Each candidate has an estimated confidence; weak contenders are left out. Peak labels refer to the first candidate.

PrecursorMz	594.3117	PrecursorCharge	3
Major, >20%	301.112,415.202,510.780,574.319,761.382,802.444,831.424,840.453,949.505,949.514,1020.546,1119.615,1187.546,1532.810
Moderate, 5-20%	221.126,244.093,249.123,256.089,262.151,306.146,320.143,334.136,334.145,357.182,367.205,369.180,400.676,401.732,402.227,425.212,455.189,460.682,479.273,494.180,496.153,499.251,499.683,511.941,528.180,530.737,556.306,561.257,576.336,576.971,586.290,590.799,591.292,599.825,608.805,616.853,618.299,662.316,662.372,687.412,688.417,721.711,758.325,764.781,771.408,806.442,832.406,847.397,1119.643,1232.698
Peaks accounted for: {"687.412": "y(6)+", "802.444": "y(7)+ +D", "949.514": "y(8)+ +F", "1020.546": "y(9)+ +A", "510.780": "y(9)++", "1119.615": "y(10)+ +V", "1232.698": "y(11)+ +I", "616.853": "y(11)++", "1532.810": "y(14)+ +GNE", "840.453": "y(15)++ +F", "249.123": "b(2)+ +TF", "306.146": "b(3)+ +G", "662.316": "b(6)+ +NEI", "761.382": "b(7)+ +V", "221.126": "a(2)+", "244.093": "internal NE"}
ID: TFGNEIVAFDLNANKK
Posterior probability: 0.99
Modified residues: none
Formula: C80H125N21O25
Calculated mass: 1779.9155 Da
Backbone bonds with an ion: 9 of 15
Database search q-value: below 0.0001
From protein: CarboxypepD_reg-like domain-containing protein (SAMN05444388_103111, A0A1M5KKC6)
Protein positions: 361-376
Species: Flavobacterium johnsoniae
Neutral mass: 1779.913 Da
Order not fixed by the main ion series: N4-E5, L11-K16

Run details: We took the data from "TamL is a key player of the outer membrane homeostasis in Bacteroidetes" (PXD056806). The sample derives from Flavobacterium johnsoniae. The sample: medium: CYE medium. The peptides result from digestion with trypsin. Acquisition instrument: timsTOF Pro.